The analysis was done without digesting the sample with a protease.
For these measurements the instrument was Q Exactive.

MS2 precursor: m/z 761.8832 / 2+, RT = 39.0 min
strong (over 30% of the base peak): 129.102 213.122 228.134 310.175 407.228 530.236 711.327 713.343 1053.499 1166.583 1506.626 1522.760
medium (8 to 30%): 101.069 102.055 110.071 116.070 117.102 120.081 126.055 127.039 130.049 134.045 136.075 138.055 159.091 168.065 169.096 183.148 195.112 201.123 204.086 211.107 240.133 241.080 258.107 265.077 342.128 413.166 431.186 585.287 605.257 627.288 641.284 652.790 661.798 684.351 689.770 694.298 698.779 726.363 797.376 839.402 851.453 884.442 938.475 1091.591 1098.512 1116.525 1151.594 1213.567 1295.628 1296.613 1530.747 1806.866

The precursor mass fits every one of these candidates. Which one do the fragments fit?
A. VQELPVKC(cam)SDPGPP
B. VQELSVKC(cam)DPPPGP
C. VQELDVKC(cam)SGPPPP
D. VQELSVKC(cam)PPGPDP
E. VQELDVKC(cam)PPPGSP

Result: C, VQELDVKC(cam)SGPPPP. Match counts for b and y ions: 6 for A, 5 for B, 13 for C, 5 for D and 10 for E.

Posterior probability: 99%
Interpreted peaks: 101.069 Q immonium | 102.055 E immonium | 116.070 y1 | 195.112 y2-H2O | 211.107 b2-NH3 | 213.122 y2 | 228.134 b2 | 258.107 int QE | 310.175 y3 | 407.228 y4 | 585.287 b5 | 684.351 b6 | 839.402 y8 | 938.475 y9 | 1053.499 y10 | 1098.512 b10-H2O | 1116.525 b10 | 1166.583 y11 | 1295.628 y12 | 1522.760 precursor